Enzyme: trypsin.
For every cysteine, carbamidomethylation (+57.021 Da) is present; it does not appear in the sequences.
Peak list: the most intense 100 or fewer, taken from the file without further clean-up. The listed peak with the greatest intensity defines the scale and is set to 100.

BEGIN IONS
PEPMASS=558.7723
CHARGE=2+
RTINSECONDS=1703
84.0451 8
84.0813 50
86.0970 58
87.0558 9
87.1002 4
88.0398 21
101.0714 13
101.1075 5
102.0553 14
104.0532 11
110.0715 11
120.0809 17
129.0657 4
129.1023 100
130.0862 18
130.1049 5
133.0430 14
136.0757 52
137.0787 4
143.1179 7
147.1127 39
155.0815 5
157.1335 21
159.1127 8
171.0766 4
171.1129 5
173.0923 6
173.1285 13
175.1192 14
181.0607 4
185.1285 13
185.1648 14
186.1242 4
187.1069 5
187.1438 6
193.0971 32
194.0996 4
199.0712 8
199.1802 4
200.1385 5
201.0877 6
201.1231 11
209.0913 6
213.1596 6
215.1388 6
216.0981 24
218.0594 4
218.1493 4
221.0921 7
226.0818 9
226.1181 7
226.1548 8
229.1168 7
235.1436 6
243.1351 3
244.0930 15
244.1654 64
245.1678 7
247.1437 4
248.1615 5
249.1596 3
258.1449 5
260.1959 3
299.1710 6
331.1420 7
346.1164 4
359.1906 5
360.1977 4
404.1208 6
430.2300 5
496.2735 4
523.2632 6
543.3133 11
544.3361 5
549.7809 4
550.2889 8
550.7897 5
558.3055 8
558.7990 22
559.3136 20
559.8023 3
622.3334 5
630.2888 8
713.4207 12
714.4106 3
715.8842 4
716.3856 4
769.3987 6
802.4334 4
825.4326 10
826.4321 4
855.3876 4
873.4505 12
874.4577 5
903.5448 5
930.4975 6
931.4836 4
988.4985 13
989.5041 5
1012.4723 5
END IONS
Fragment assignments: 147.11 -> y1 +K; 244.17 -> y2 +P; 359.19 -> y3 +D; 430.23 -> y4 +A; 543.31 -> y5 +L; 713.42 -> y7 +GI; 873.45 -> y8 +C; 244.09 -> b2 +NE; 404.12 -> b3 +C; 129.10 -> y1-H2O; 130.09 -> y1-NH3; 226.15 -> y2-H2O; 226.08 -> b2-H2O; 87.06 -> a1; 216.10 -> a2; 331.14 -> int(CGI); 84.05 -> imm(E-H2O); 84.08 -> imm(K-NH3); 86.10 -> imm(L/I); 88.04 -> imm(D); 101.11 -> imm(K); 102.06 -> imm(E); 133.04 -> imm(C(cam)); 87.10 -> imm(L/I) isotope; 130.10 -> y1-H2O isotope; 245.17 -> y2 isotope; 874.46 -> y8 isotope
Call: NECGILADPK
Est. probability: 99%
Modifications: only the fixed ones; Calculated mass: 1115.5281 Da; Mass error: +1.7 ppm; Backbone bonds with an ion: 7 of 9; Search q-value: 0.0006; Source protein: IgGFc-binding protein (FCGBP, Q9Y6R7); Taxon: Homo sapiens; Residues whose order the peaks leave open: N1-E2, G4-I5